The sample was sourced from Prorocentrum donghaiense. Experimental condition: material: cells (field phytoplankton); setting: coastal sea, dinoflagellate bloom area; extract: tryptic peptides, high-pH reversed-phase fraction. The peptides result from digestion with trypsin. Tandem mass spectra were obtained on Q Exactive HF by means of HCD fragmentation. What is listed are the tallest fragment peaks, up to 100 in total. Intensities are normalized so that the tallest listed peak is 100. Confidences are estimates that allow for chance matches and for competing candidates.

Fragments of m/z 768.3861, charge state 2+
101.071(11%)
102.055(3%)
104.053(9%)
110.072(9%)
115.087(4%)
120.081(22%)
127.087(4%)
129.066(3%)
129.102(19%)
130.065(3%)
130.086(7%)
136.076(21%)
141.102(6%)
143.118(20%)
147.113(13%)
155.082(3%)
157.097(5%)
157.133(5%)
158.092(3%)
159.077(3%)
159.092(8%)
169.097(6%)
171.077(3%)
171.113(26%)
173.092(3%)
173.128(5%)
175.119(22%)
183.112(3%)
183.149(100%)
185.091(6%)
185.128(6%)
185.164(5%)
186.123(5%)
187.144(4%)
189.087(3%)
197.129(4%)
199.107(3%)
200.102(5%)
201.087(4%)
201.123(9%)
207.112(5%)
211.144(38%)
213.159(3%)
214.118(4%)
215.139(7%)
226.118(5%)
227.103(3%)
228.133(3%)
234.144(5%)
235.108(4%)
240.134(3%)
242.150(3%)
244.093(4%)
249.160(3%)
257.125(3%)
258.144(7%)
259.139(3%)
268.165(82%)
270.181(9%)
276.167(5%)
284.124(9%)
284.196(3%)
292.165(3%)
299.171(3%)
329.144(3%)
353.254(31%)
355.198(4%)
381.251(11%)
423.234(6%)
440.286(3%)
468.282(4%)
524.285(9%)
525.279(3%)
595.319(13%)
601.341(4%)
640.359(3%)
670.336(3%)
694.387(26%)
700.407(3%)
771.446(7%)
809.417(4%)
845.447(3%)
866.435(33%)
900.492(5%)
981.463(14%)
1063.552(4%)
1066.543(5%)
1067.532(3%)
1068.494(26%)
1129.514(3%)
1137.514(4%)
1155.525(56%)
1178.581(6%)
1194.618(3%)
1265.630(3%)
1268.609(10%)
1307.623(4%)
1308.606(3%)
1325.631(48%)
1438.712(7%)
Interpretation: PLGLSSDGDVATFTR
How sure: confident
Mods: none | Molecular formula: C66H106N18O24 | Calculated monoisotopic mass: 1534.7627 Da | Explained intensity: 67% | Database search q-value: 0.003 | Protein match: Chlorophyll a-chlorophyll c2-peridinin-protein (acpPC, A0A2U8YM03) | Neutral mass: 1534.758 Da | Peptide ends: one end was not made by the enzyme | Residues whose order the peaks leave open: none
Peak identities: imm(F) = 120.081, internal LG-CO = 143.118, internal AT-H2O = 155.082, y1-NH3 = 158.092, internal LG = 171.113, internal AT = 173.092, internal LS-CO = 173.128, y1 = 175.119, internal LS-H2O = 183.112, a2 = 183.149, internal LS = 201.123, b2 = 211.144, internal GLS-H2O = 240.134, internal GLS = 258.144, y2-NH3 = 259.139, b3 = 268.165, y2 = 276.167, internal LGL = 284.196, a4 = 353.254, b4 = 381.251, y3 = 423.234, a5 = 440.286, b5 = 468.282, y4 = 524.285, y5 = 595.319, b7 = 670.336, y6 = 694.387, y7 = 809.417, y8 = 866.435, y9 = 981.463, y10 = 1068.494, y11-H2O = 1137.514, y11 = 1155.525, y12 = 1268.609, y13-H2O = 1307.623, y13-NH3 = 1308.606, y13 = 1325.631, y14 = 1438.712